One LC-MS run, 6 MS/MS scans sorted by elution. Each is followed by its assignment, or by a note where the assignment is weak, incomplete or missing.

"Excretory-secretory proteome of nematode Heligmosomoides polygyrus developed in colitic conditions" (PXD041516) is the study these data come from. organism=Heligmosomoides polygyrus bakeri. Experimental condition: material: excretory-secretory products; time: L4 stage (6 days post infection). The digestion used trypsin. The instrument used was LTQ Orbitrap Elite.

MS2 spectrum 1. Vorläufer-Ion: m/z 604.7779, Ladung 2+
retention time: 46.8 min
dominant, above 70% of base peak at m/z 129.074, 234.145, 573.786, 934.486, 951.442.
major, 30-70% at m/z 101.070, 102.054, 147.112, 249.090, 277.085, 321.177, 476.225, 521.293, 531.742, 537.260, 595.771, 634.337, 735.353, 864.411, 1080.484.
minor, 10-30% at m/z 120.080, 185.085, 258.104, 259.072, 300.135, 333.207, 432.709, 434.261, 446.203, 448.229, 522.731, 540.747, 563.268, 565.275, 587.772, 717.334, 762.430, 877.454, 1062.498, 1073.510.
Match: GAESFT[Dehydrated]ADDVSK
Confidence: 75%
Close rivals: another sequence or form 25%
Interpreted peaks:
147.112 y1
234.145 y2
563.268 y5
864.411 y8
432.709 y8^2
951.442 y9
476.225 y9^2
1080.484 y10
540.747 y10^2
531.742 y10-18^2
101.070 a2
595.771 parent-18^2
102.054 Imm-E
120.080 Imm-F

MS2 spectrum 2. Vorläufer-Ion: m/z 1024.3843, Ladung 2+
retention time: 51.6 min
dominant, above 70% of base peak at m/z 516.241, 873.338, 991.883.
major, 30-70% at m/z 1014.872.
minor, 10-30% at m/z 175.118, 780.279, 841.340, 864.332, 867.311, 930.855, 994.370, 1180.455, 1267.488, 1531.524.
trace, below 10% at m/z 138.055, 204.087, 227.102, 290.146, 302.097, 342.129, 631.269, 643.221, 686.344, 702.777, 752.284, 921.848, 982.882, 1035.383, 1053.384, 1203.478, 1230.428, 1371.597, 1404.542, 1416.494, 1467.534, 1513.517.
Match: GEDPEDHSWSM[Oxidation]EDPEDR via the M+1 peak
Confidence: 99%
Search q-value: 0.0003
Interpreted peaks:
175.118 y1
290.146 y2
516.241 y4
631.269 y5
994.370 y8
1180.455 y9
1267.488 y10
1404.542 y11
702.777 y11^2
873.338 y14^2
930.855 y15^2
302.097 b3
643.221 b6
780.279 b7
867.311 b8
1053.384 b9
1416.494 b12
1531.524 b13
841.340 y14-64^2
864.332 y14-18^2
921.848 y15-18^2
1035.383 b9-18
1467.534 b13-64
1513.517 b13-18
752.284 a7
991.883 parent-64^2
1014.872 parent-18^2
227.102 int PE
342.129 int EDP

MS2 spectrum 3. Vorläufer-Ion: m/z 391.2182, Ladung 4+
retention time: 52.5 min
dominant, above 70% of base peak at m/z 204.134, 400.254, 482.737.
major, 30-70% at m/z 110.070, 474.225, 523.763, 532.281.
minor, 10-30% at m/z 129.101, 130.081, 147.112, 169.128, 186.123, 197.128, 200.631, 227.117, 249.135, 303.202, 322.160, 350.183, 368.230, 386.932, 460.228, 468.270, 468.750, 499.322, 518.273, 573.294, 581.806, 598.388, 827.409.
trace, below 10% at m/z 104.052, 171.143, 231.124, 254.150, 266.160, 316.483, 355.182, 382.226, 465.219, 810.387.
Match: KHTMESLHVVPVGK
Confidence: 75%
Close rivals: another sequence or form 25%
Interpreted peaks:
147.112 y1
204.134 y2
303.202 y3
400.254 y4
200.631 y4^2
499.322 y5
598.388 y6
368.230 y7^2
266.160 b2
827.409 b7
482.737 b8^2
322.160 b8^3
355.182 b9^3
581.806 b10^2
129.101 y1-18
186.123 y2-18
249.135 b2-17
350.183 b3-17
810.387 b7-17
474.225 b8-17^2
523.763 b9-17^2
573.294 b10-17^2
197.128 int VP
254.150 int PVG
104.052 Imm-M
110.070 Imm-H

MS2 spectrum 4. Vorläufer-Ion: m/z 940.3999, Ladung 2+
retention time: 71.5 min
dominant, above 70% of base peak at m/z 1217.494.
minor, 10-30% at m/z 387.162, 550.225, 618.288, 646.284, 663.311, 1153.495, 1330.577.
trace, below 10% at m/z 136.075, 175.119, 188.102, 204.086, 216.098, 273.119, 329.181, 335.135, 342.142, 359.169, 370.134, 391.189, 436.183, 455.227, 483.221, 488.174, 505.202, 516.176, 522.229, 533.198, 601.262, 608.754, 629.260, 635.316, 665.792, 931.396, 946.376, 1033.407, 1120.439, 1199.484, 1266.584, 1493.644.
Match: NTGNYLPSSSNM[Oxidation]Q[Deamidated]YMR
Confidence: 35%
Close rivals: NTGNYLPSSSN[Deamidated]M[Oxidation]QYMR 30%; NTGNYLPSSSN[Deamidated]MQYM[Oxidation]R 25%
Interpreted peaks (best match):
175.119 y1
946.376 y7
1033.407 y8
1120.439 y9
1217.494 y10
1330.577 y11
665.792 y11^2
1493.644 y12
216.098 b2
273.119 b3
387.162 b4
550.225 b5
663.311 b6
1153.495 y10-64
1199.484 y10-18
1266.584 y11-64
370.134 b4-17
533.198 b5-17
646.284 b6-17
188.102 a2
359.169 a4
522.229 a5
635.316 a6
931.396 parent-18^2
335.135 int GNY
436.183 int TGNY
136.075 Imm-Y

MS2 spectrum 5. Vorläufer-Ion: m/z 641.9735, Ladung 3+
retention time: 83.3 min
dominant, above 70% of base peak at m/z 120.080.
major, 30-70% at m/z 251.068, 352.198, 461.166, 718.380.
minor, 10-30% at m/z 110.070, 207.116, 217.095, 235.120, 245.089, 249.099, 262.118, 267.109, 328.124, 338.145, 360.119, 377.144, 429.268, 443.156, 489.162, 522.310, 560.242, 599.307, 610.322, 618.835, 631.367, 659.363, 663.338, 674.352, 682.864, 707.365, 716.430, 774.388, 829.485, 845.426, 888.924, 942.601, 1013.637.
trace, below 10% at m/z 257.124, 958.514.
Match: no confident match

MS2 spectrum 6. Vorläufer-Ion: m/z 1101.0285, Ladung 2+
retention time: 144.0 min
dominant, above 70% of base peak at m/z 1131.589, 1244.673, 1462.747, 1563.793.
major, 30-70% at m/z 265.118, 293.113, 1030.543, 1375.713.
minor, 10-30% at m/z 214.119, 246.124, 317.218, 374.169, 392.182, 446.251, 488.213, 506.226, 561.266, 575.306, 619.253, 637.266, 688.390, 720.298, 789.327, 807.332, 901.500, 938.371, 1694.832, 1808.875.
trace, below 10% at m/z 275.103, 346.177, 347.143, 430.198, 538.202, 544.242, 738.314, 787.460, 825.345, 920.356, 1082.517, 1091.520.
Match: EYVNMTSMLTENVIEEAVK via the M+1 peak
Confidence: 99%
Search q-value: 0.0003
Interpreted peaks:
317.218 y3
575.306 y5
688.390 y6
787.460 y7
901.500 y8
1030.543 y9
1131.589 y10
1244.673 y11
1375.713 y12
1462.747 y13
1563.793 y14
1694.832 y15
1808.875 y16
293.113 b2
392.182 b3
506.226 b4
637.266 b5
738.314 b6
825.345 b7
275.103 b2-18
374.169 b3-18
488.213 b4-18
619.253 b5-18
720.298 b6-18
807.332 b7-18
938.371 b8-18
265.118 a2
1091.520 parent-18^2
214.119 int VN
346.177 int MLT